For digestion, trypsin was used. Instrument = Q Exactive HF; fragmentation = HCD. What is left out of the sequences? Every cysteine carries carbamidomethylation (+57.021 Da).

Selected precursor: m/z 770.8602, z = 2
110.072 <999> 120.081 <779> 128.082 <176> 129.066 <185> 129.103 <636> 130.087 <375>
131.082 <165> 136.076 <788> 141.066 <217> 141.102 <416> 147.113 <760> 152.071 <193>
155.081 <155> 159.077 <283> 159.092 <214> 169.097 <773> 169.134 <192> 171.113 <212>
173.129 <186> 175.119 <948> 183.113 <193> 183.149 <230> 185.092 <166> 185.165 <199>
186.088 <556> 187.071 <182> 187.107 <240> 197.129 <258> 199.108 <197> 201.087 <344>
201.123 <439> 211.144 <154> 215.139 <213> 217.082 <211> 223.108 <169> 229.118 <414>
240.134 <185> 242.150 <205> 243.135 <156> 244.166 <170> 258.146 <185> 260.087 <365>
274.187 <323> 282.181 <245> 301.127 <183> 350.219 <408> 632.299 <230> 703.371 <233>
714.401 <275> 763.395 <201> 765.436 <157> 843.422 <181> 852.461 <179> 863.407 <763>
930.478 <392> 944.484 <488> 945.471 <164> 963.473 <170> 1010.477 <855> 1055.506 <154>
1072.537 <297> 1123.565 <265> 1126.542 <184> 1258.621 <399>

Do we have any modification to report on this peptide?
The answer is no.

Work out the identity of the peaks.
- 175.119: y1 +R
- 274.187: y2 +V
- 703.371: y6
- 863.407: y7 +C
- 1010.477: y8 +F
- 1123.565: y9 +L
- 159.077: b2 +AS
- 141.066: b2-H2O
- 131.082: a2
- 260.087: internal-SGD
- 120.081: imm(F)

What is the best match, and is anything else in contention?
#1 ASSGDLFCNSVEVR (99%)

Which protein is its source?
Ground-like domain-containing protein (grl-21, Q23248, Caenorhabditis elegans), residues 94 to 107.

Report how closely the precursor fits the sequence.
The calculated value is m/z 770.8567, and the resulting error is +4.6 ppm.

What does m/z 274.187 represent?
m/z 274.187 is identified as y2, representing the last 2 residues (VR), charge 1+.

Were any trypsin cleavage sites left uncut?
Count: 0.